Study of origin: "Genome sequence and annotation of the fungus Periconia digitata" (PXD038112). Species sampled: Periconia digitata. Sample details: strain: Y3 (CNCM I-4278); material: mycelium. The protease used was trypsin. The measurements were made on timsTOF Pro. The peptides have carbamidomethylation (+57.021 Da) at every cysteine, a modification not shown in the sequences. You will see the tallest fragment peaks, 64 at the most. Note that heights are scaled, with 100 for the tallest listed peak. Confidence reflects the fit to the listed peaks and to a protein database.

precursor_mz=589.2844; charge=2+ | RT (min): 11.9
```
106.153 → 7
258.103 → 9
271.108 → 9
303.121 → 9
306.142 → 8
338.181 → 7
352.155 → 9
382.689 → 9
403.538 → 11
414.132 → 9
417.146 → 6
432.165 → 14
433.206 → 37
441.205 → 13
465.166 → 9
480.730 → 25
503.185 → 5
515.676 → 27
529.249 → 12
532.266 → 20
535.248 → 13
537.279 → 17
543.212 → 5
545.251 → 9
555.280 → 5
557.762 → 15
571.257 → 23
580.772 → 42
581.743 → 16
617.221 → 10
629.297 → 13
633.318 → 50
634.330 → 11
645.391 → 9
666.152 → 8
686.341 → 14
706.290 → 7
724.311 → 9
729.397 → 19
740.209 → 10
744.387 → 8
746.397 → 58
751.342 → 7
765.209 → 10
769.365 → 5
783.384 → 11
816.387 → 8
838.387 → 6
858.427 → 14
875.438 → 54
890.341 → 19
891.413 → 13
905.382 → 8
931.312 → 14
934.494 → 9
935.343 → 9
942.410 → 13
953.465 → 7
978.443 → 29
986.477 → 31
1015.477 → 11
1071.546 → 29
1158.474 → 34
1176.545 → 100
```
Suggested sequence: SSQELTVEER (confidence 99%)
Modifications: none | Precursor mass error: -6.8 ppm | Share of listed intensity explained: 29% | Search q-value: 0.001 | Protein's organism: Periconia digitata | Order not fixed by the main ion series: S1-Q3, E8-R10
Assignments: 433.206 -> y3+; 532.266 -> y4+; 633.318 -> y5+; 746.397 -> y6+; 875.438 -> y7+; 432.165 -> b4+; 545.251 -> b5+; 986.477 -> y8-NH3+; 580.772 -> p-NH3++